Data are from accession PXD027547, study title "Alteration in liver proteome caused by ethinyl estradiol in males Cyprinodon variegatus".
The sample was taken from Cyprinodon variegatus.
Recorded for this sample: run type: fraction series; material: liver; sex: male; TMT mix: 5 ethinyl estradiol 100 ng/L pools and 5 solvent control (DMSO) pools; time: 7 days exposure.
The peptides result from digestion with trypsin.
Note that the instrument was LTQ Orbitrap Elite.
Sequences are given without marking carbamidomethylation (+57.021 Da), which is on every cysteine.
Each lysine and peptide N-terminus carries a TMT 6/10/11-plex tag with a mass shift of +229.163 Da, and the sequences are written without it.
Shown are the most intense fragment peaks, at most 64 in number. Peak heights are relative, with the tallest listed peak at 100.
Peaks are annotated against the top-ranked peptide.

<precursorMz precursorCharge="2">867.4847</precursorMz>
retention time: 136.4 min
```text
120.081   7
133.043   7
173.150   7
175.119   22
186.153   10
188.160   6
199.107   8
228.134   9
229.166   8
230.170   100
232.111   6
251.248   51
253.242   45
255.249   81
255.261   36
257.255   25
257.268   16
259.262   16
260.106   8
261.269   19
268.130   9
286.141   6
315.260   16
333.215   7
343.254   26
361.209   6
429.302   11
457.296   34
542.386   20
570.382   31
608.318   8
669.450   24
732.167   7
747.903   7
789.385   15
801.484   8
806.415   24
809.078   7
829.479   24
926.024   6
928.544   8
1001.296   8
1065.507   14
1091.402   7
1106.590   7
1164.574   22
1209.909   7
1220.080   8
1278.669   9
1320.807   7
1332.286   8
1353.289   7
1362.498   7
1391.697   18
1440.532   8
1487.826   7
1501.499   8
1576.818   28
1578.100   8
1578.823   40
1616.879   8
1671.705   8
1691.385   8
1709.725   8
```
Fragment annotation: 175.119 (y(1)); 608.318 (y(5)); 806.415 (y(7)); 1065.507 (y(9)); 1164.574 (y(10)); 1391.697 (y(12)); 343.254 (b(1)); 457.296 (b(2)); 570.382 (b(3)); 669.450 (b(4)); 829.479 (b(5)); 928.544 (b(6)); 789.385 (y(7)-NH3); 315.260 (a(1)); 429.302 (a(2)); 542.386 (a(3)); 801.484 (a(5)); 268.130 (PTS-H2O internal); 286.141 (PTS internal); 120.081 (immonium F); 133.043 (immonium C(cam)); 230.170 (cleaved tag)
Ranked matches:
- LNIVCVPTSFQAR (confidence 0.99)
Modifications: only the fixed ones
Formula: C74[13C]4H129N20[15N]O21S
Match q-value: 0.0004
Protein: Ribose-5-phosphate isomerase (A0A3Q2G9Y1)
Taxon: Cyprinodon variegatus
Precursor neutral mass: 1732.955 Da
Order taken from the database: P7-T8, S9-A12